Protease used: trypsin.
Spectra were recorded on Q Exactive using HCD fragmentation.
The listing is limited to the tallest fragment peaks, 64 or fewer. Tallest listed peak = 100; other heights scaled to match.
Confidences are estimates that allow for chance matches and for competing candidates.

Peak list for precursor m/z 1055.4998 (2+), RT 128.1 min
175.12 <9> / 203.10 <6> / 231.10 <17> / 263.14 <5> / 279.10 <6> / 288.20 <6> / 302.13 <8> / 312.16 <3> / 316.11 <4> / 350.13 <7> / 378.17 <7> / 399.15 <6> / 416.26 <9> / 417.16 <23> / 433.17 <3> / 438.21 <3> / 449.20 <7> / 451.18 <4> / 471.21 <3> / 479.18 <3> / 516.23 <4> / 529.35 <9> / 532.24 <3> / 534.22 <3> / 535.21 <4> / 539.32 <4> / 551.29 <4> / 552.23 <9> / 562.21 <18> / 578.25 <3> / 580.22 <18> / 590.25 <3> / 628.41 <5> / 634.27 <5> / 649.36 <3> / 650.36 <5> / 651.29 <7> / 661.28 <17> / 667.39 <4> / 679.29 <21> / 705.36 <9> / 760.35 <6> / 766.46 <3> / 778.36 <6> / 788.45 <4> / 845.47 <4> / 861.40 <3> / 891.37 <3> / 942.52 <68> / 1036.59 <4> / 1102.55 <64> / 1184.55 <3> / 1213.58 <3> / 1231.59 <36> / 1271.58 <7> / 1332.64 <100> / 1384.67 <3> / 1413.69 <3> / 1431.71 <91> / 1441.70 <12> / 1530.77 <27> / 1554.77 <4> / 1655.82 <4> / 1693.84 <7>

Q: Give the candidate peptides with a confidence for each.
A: TEADYVVTEC[Carbamidomethyl]PGC[Carbamidomethyl]VLQLR (0.99)

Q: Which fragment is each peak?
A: {"175.12": "y1", "203.10": "a2", "231.10": "b2", "263.14": "int(YV)", "279.10": "int(DY)", "288.20": "y2", "302.13": "b3", "316.11": "int(EAD)", "350.13": "int(ADY)", "378.17": "int(DYV)", "399.15": "b4-H2O", "416.26": "y3", "417.16": "b4", "449.20": "int(ADYV)", "479.18": "int(EADY)", "529.35": "y4", "552.23": "a5", "562.21": "b5-H2O", "580.22": "b5", "628.41": "y5", "651.29": "a6", "661.28": "b6-H2O", "679.29": "b6", "760.35": "b7-H2O", "778.36": "b7", "788.45": "y6", "845.47": "y7", "861.40": "b8-H2O", "942.52": "y8", "1102.55": "y9", "1213.58": "y10-H2O", "1231.59": "y10", "1332.64": "y11", "1413.69": "y12-H2O", "1431.71": "y12", "1530.77": "y13", "1693.84": "y14"}
Probably mixed in: KDVLTIGLSYTSQPFGEGAK [z=2] - y7 705.36, y11 1184.55, y12 1271.58, y13 1384.67, y14 1441.70, y16 1655.82